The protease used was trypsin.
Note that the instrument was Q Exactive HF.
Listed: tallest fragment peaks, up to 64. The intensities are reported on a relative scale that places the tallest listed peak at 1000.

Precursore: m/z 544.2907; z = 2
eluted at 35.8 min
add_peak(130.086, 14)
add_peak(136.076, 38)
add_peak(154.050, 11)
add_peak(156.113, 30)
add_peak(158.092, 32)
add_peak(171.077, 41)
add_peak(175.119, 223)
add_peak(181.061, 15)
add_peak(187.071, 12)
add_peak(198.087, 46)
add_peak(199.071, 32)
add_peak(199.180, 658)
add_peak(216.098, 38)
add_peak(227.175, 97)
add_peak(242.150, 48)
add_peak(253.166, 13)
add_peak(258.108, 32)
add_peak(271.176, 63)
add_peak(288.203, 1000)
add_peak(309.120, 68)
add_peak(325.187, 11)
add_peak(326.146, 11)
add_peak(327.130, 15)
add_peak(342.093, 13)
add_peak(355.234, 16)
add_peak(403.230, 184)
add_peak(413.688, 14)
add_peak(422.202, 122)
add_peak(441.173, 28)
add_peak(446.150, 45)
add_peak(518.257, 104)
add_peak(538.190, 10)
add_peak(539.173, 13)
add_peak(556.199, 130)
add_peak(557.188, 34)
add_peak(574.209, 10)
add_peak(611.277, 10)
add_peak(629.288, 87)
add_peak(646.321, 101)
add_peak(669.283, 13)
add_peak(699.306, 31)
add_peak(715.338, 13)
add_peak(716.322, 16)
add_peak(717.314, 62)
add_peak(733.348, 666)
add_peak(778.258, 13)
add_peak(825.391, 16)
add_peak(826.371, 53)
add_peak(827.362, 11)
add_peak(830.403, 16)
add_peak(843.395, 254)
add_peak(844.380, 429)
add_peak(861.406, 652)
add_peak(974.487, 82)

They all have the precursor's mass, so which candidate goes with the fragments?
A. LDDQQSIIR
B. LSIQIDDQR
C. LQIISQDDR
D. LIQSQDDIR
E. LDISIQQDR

Best fit: D
Ion types: b and y; matched: 3 for A, 3 for B, 5 for C, 10 for D and 2 for E.

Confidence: firm, 99%
Marked peaks:
175.12: y1
288.20: y2
403.23: y3
518.26: y4
646.32: y5
733.35: y6
861.41: y7
974.49: y8
227.18: b2
355.23: b3
158.09: y1-NH3
271.18: y2-NH3
629.29: y5-NH3
715.34: y6-H2O
716.32: y6-NH3
843.40: y7-H2O
844.38: y7-NH3
422.20: y7-H2O^2
199.18: a2
198.09: internal QS-H2O
216.10: internal QS
242.15: internal IQ
446.15: internal SQDD